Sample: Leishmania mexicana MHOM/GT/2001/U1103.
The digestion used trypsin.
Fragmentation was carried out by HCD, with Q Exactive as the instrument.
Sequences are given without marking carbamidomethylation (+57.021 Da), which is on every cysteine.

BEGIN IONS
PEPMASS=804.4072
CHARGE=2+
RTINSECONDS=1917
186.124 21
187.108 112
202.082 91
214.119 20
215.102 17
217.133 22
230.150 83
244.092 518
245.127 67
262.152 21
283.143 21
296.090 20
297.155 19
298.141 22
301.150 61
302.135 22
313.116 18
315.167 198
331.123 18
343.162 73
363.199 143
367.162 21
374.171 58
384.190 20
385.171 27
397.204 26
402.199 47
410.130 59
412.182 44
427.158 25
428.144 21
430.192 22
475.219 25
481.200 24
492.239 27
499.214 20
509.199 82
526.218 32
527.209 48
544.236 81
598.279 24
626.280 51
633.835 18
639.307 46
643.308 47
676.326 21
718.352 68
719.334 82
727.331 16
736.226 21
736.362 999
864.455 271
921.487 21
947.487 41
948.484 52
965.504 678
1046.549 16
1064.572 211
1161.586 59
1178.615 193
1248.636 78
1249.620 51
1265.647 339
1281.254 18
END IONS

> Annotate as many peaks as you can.
186.124 = internal NV-CO, 187.108 = internal VS, 202.082 = internal SN, 214.119 = internal NV, 215.102 = internal DV, 230.150 = internal TK, 244.092 = b3, 245.127 = y2-NH3, 262.152 = y2, 301.150 = internal VSN, 302.135 = internal DVS, 315.167 = a4, 343.162 = b4, 363.199 = y3, 374.171 = internal PFE, 402.199 = a5, 412.182 = b5-H2O, 430.192 = b5, 475.219 = y4-NH3, 492.239 = y4, 527.209 = b6-NH3, 544.236 = b6, 626.280 = b7-NH3, 639.307 = y5, 643.308 = b7, 718.352 = y6-H2O, 719.334 = y6-NH3, 727.331 = b8-NH3, 736.362 = y6, 864.455 = y7, 947.487 = y8-H2O, 948.484 = y8-NH3, 965.504 = y8, 1064.572 = y9, 1161.586 = y10-NH3, 1178.615 = y10, 1265.647 = y11

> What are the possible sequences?
1) AGDVSNVTKPFETSR: high, 99%

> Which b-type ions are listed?
b3, b4, b5, b6 and b7.